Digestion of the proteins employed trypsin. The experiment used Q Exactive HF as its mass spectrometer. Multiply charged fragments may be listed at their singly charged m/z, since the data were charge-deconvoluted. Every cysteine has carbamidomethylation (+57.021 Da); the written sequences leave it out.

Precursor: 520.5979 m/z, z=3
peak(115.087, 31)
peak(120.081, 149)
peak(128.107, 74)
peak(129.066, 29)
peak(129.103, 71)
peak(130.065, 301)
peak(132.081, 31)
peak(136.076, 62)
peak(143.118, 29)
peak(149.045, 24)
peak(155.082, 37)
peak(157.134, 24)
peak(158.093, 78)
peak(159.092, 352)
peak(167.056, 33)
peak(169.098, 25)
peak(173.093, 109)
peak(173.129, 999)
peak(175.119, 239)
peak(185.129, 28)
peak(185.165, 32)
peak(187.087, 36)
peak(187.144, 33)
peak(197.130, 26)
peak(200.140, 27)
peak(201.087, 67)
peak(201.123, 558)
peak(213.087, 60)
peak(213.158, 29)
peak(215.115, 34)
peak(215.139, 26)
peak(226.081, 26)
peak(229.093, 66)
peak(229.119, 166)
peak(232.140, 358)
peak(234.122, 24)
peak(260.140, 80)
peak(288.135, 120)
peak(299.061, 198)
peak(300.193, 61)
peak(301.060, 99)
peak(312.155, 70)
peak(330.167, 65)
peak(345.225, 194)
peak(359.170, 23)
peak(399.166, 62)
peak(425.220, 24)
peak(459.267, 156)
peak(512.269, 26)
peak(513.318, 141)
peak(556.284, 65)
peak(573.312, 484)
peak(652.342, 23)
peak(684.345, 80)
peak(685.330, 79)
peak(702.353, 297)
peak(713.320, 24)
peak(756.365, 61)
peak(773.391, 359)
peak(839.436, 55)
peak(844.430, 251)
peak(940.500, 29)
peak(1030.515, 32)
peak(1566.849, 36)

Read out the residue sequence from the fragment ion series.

The precursor at m/z 520.5979, charge 3+, has a neutral mass of 1558.772 Da.

y series, read from the C-terminus, starting from water plus a proton (19.018):
y1 175.119: +156.101 = R
y2 232.140: +57.021 = G
y3 345.225: +113.085 = L/I
y4 459.267: +114.042 = N
y5 573.312: +114.045 = N
y6 702.353: +129.041 = E
y7 773.391: +71.038 = A
y8 844.430: +71.039 = A
y9 1030.515: +186.085 = W
From the end of the y ladder to the whole peptide (MH+): 529.26 = an unassigned stretch

The b series goes from the N-terminus, and its starting value is a proton (1.007):
b2 201.123: +200.116 = a gap, perhaps L/I + S, or T + V
b3 300.193: +99.070 = V

Between the cleavages of b 300.193 and y 1030.515, by the precursor mass: 230.08 = a gap, perhaps E + T

What the steps support is [200.116]V[230.08]WAAENNLGR; they leave the rest open. L is written for L/I.

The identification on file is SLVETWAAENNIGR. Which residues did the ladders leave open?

- SL: calculated 200.116, observed 200.116
- ET: calculated 230.090, observed 230.08
Peptide mass: 1558.774 Da (calculated).

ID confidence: firm, 99%
Explained peaks:
| m/z | ion |
|---|---|
| 173.129 | a2 |
| 201.123 | b2 |
| 573.312 | y5 |
| 773.391 | y7 |
| 232.140 | y2 |
| 159.092 | imm W |
| 702.353 | y6 |
| 844.430 | y8 |
| 175.119 | y1 |
| 345.225 | y3 |
| 229.119 | int. VE |
| 459.267 | y4 |
| 288.135 | int. TW |
| 173.093 | int. AE-28 |
| 684.345 | y6-18 |
| 260.140 | int. TW-28 |
| 685.330 | y6-17 |
| 158.093 | y1-17 |
| 312.155 | int. VET-18 |
| 201.087 | int. AE |
| 229.093 | int. NN |
| 330.167 | int. VET |
| 556.284 | y5-17 |
| 300.193 | b3 |
| 756.365 | y7-17 |
| 215.115 | y2-17 |
| 185.165 | int. LV-28 |
| 1030.515 | y9 |
| 213.158 | int. LV |
| 512.269 | b5-18 |
| 359.170 | int. TWA |